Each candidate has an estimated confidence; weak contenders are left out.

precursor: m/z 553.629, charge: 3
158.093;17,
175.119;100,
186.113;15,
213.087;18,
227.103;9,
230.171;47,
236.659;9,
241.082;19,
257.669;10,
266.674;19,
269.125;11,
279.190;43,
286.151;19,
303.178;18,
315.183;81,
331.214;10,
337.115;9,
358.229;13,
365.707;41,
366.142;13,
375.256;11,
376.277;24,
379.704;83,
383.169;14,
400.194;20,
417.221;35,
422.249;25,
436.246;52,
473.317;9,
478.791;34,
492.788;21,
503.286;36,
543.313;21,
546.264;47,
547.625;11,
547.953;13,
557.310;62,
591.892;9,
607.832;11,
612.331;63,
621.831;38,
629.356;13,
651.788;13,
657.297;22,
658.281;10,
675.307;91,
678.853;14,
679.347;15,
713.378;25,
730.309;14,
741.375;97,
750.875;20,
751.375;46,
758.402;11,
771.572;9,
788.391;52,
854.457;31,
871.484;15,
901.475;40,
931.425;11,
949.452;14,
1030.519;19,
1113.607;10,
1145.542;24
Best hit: (+229.16)-QRDELIEENQR
Estimated confidence: 0.99
Alternative assignments: none
Mods: a TMT 6/10/11-plex tag on the N-terminus; Molecular formula: C65[13C]4H116N21[15N]O25; Monoisotopic mass: 1657.8587 Da; Residues whose order the peaks leave open: none
Identified fragments: 175.119 = y1 | 741.375 = b4-NH3 | 675.307 = y5 | 379.704 = b4^2 | 315.183 = b3^2 | 612.331 = b3-NH3 | 557.310 = b7^2 | 788.391 = y6 | 436.246 = b5^2 | 546.264 = y4 | 230.171 = cleaved tag | 901.475 = y7 | 621.831 = b8^2 | 417.221 = y3 | 854.457 = b5-NH3 | 1145.542 = y9 | 657.297 = y5-H2O | 492.788 = b6^2 | 400.194 = y3-NH3 | 286.151 = y2-NH3 | 1030.519 = y8 | 303.178 = y2 | 158.093 = y1-NH3 | 871.484 = b5 | 678.853 = b9^2 | 629.356 = b3 | 547.953 = p-NH3^3 | 358.229 = b1 | 758.402 = b4 | 547.625 = p-H2O^3 | 257.669 = b2^2 | 1113.607 = b7 | 658.281 = y5-NH3

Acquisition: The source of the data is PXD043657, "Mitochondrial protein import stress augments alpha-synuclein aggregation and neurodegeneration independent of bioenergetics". The sample material stems from Mus musculus. Recorded for this sample: material: spinal cord, Triton X-100 insoluble fraction; extract: 0.5% Triton X-100 insoluble fraction. Digestion was done with trypsin. Spectra were acquired on Orbitrap Fusion Lumos.